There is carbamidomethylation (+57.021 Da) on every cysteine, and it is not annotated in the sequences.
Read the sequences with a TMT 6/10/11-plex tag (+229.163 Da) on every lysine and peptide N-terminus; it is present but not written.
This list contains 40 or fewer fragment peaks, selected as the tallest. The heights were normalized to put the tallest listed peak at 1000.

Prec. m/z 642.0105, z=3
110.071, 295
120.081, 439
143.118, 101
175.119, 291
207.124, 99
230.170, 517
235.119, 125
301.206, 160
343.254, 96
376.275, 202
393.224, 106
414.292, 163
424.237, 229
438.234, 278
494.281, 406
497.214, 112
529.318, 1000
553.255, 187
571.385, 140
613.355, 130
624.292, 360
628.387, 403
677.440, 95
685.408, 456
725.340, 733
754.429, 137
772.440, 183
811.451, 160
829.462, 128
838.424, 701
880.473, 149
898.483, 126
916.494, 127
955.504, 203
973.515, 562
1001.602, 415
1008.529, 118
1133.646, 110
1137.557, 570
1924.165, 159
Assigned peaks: 175.119 [y1 +R], 393.224 [y3 +FA], 553.255 [y4 +C], 624.292 [y5 +A], 725.340 [y6 +T], 838.424 [y7 +L], 1008.529 [y9 +GI], 301.206 [b1 +A], 414.292 [b2 +L], 529.318 [b3 +D], 628.387 [b4 +V], 685.408 [b5 +G], 772.440 [b6 +S], 829.462 [b7 +G], 916.494 [b8 +S], 973.515 [b9 +G], 754.429 [b6-H2O], 811.451 [b7-H2O], 898.483 [b8-H2O], 955.504 [b9-H2O], 120.081 [Imm-F], 230.170 [tag ion]
Likeliest peptide: ALDVGSGSGILTACFAR - 0.99
PTMs: only the fixed ones | Error: +0.5 ppm | Intensity explained: 66% | Bond coverage: 15 of 16 | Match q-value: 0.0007 | From protein: Protein-L-isoaspartate(D-aspartate) O-methyltransferase (PCMT1, P22061) | Order taken from the database: F15-A16

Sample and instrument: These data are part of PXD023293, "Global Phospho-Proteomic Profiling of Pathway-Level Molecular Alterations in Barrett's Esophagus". Organism of origin: Homo sapiens. Recorded for this sample: material: esophageal biopsy; multiplexed: Barrett's esophagus, paired adjacent normal and non-Barrett's control biopsies. Enzyme used for proteolysis: trypsin. The mass spectrometer was Q Exactive HF-X. Where isotope peaks gave a fragment's charge, it was converted to its singly charged m/z.